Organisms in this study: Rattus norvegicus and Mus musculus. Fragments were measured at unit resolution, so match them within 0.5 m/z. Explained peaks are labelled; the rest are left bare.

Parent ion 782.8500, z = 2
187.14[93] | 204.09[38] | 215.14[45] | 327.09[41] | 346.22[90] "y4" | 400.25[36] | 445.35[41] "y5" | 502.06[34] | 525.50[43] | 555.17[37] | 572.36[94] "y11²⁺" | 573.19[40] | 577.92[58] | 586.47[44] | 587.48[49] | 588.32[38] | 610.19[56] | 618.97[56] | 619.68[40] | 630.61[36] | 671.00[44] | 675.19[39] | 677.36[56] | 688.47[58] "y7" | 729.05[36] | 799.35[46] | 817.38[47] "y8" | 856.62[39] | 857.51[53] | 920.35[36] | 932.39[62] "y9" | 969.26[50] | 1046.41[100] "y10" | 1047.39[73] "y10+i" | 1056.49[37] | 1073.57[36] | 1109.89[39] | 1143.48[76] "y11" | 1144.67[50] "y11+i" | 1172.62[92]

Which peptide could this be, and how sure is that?
(-nh3)-QYFPNDEDQVGAAK
Certainty: 99%

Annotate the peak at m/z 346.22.
Ion y4 is the peak at m/z 346.22: the last 4 residues (GAAK), charge 1+.